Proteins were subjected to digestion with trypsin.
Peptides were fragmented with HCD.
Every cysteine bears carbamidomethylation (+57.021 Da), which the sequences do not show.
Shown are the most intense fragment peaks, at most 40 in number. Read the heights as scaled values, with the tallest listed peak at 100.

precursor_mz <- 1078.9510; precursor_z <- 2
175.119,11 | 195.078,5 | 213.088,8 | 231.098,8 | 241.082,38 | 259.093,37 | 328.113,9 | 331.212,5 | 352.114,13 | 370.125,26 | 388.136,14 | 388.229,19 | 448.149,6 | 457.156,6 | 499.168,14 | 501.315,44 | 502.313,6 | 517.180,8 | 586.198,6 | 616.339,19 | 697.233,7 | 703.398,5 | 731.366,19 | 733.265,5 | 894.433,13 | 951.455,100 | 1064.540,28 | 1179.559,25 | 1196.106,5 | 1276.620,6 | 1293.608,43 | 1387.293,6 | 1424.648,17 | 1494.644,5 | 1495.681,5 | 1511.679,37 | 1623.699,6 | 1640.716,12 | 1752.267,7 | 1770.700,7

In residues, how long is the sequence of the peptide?
19 residues long.

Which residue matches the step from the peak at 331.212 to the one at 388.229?
It works out to 57.017, which fits glycine (G) (residue mass 57.021).

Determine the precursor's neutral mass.
Subtract 1.00728 from the m/z and multiply the result by 2: 2155.887 Da.

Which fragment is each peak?
y1: 175.119
y3: 331.212
y4: 388.229
y5: 501.315
y6: 616.339
y7: 731.366
y8: 894.433
y9: 951.455
y10: 1064.540
y11: 1179.559
y12: 1293.608
y13: 1424.648
y14: 1511.679
y15: 1640.716
b2: 259.093
b3: 388.136
b4: 517.180
y14-NH3: 1494.644
y15-NH3: 1623.699
b2-H2O: 241.082
b3-H2O: 370.125
b4-H2O: 499.168
a2: 231.098
internal SMND: 448.149

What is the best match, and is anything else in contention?
1) EEEEESMNDIGYDDLGGVR - secure, 99%

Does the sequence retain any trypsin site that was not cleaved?
Missed sites: 0.